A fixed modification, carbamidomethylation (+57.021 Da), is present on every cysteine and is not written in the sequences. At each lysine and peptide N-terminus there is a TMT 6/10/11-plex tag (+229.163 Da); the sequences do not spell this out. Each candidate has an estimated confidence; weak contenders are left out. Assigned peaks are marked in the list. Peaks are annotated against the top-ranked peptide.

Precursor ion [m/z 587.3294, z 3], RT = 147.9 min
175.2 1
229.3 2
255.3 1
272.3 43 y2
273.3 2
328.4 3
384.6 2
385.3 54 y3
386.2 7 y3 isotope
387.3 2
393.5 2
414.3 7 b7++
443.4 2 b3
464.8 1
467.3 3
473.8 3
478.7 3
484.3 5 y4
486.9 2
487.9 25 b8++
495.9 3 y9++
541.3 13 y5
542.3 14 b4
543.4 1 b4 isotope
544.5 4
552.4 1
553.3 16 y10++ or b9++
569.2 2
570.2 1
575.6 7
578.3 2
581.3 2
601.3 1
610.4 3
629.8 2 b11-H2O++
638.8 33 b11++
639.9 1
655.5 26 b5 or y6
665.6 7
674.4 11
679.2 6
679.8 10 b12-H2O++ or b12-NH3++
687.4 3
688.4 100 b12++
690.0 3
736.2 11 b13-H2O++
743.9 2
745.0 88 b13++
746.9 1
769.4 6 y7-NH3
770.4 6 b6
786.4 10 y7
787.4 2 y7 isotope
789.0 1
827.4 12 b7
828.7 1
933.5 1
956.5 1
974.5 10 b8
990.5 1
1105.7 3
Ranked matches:
- AAAVLDGFMNGVLPR [99%]
Elemental formula: C76[13C]4H131N20[15N]O21S
Mass error: +0.6 ppm
Cleavages seen: 9 of 14

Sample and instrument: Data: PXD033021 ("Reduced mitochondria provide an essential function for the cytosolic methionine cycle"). The sample material stems from Paratrimastix pyriformis. Conditions of this sample: material: cells; tmt channels: differential centrifugation subcellular fractions (LOPIT). Enzyme used for proteolysis: trypsin. Spectra from Orbitrap Fusion, fragmentation method CID. Fragment tolerance: 0.5 m/z.